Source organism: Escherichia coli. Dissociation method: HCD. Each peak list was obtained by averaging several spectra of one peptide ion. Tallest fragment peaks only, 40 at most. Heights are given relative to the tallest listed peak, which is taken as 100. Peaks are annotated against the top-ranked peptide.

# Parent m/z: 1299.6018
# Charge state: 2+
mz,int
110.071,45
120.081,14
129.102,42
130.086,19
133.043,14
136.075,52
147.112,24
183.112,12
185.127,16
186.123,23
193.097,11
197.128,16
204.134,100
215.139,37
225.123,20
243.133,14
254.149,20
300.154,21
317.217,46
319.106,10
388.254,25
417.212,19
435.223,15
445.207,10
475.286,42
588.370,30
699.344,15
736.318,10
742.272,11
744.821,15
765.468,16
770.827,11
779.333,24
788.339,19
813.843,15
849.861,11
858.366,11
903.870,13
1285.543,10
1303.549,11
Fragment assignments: 147.112: y1 +K | 204.134: y2 +G | 317.217: y3 +I | 388.254: y4 +A | 475.286: y5 +S | 588.370: y6 +L | 243.133: b2 +EI | 300.154: b3 +G | 699.344: b6 +YVH | 129.102: y1-H2O | 130.086: y1-NH3 | 186.123: y2-H2O | 225.123: b2-H2O | 445.207: b4-H2O | 215.139: a2 | 185.127: internal-AI | 319.106: internal-SC(cam)A | 110.071: Imm-H | 120.081: Imm-F | 133.043: Imm-C(cam) | 136.075: Imm-Y
Rank 1: EIGYVHS(cam)DMGFDANSC(cam)AVLSAIGK
How sure: fairly high
Mods: carbamidomethylation on S7 and carbamidomethylation on C16; Backbone bonds with an ion: 9 of 23; From protein: S-adenosylmethionine synthase (metK, P0A817); Position in protein: 75-98; Taxon: Escherichia coli